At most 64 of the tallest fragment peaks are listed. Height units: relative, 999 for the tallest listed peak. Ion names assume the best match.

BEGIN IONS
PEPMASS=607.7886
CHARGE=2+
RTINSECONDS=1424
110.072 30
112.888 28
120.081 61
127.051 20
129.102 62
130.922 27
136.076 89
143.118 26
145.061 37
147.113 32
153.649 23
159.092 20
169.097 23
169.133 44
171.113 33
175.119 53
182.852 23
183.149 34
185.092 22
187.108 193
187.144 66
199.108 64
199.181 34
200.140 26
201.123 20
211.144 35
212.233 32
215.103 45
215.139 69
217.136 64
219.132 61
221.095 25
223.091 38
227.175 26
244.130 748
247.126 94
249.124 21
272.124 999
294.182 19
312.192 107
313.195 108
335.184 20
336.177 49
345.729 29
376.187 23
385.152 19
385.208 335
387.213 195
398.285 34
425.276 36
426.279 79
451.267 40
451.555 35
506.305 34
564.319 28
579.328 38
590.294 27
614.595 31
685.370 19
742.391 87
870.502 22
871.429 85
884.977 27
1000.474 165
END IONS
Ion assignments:
175.119  y1+ +R
451.267  y3+ +YL
579.328  y4+ +Q
742.391  y5+ +Y
871.429  y6+ +E
1000.474  y7+ +E
215.103  b2+ +DV
187.108  a2+
136.076  Imm-Y
Interpretation: DVEEYQYLR
Confidence: good
Other possibilities: -
Bonds covered: 6 of 8
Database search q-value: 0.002
Protein: Alpha,alpha-trehalose-phosphate synthase [UDP-forming] 56 kDa subunit (TPS1, Q00764)
Position in protein: 333-341
Termini: one end was not made by the enzyme
Order not fixed by the main ion series: D1-V2, Y7-L8

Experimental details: This one is from Saccharomyces cerevisiae. Sample details: material: affinity-purified protein complexes from cell lysate; medium: YPD rich medium; time: grown to OD600 1.0; extract: anti-FLAG or IgG bead affinity purification, on-bead trypsin digest. The protease here was trypsin. The spectra come from Q Exactive HF, and fragmentation was by HCD.